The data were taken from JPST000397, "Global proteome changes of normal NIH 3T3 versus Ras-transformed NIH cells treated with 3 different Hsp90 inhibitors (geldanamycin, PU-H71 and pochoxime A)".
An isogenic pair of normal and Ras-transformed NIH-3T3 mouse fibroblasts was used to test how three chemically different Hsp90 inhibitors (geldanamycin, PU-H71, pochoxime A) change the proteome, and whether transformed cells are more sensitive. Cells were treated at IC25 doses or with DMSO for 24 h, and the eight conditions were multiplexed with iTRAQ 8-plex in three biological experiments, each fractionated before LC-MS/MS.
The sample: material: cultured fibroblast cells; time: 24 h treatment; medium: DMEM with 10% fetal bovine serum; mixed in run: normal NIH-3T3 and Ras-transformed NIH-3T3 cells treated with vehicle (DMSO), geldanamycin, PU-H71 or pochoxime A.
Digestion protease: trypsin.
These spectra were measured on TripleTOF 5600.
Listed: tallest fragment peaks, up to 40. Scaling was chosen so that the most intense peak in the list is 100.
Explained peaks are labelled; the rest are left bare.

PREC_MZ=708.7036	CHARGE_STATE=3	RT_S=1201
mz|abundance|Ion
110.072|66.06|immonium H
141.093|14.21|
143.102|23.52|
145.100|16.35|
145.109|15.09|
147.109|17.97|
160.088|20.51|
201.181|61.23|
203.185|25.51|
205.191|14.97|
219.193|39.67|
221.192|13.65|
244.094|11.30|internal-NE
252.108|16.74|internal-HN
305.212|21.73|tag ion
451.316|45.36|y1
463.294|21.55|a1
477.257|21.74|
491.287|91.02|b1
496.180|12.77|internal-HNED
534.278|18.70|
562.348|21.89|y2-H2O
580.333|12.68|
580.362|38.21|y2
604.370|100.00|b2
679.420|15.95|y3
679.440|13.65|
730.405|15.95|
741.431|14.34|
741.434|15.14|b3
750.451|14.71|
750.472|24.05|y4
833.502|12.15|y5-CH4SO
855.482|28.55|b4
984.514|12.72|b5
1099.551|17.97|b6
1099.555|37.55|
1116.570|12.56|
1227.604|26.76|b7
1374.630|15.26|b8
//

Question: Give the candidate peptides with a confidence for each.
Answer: (itraq8)-WLHNEDQM(ox)AVEK(itraq8)
Match probability: 99%

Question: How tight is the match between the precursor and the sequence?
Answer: The theoretical value, m/z 708.7050, yields a relative error of -1.9 ppm.

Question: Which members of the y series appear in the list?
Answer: y1, y2, y3 and y4.

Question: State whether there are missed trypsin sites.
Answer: None.